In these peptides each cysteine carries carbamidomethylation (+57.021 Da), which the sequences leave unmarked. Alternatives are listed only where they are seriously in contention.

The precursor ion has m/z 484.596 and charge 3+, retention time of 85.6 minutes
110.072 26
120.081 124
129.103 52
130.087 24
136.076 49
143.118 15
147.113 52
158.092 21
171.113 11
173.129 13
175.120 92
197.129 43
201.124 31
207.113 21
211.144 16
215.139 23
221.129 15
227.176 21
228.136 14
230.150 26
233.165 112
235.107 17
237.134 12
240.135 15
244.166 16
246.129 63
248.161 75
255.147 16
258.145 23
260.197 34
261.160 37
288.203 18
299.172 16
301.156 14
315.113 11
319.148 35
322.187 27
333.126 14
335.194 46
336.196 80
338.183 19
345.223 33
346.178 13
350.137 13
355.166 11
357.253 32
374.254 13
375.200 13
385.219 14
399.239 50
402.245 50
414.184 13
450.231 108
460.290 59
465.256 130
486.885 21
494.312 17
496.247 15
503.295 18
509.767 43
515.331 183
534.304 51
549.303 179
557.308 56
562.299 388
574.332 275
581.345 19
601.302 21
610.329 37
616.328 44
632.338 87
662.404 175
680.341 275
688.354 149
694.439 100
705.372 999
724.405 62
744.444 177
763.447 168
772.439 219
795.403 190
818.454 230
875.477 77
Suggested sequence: RLEYPIMVSTSR (prob. 99%)
Modified residues: none; Formula: C63H106N18O19S; Bond coverage: 6 of 11; Measured neutral mass: 1450.766 Da
Peak annotations:
- b_4, 562.299
- y_6, 680.341
- b_6, 772.439
- y_5, 549.303
- a_6, 744.444
- y_4, 450.231
- y_1, 175.120
- a_4, 534.304
- b_3, 399.239
- imm(Y), 136.076
- y_1-NH3, 158.092

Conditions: Species in the dataset: Homo sapiens and Toxoplasma gondii RH. Sample details: strain: RH AP2XII-1 mAID / AP2XI-2 mAID; material: infected human foreskin fibroblast cells; genotype: AP2XII-1 and AP2XI-2 conditional double knockdown (auxin-inducible degron); treatment: indole-3-acetic acid (AP2 depletion); time: 48 h; medium: DMEM with 10% fetal bovine serum. The sample was digested using trypsin. The mass spectrometer was Q Exactive HF.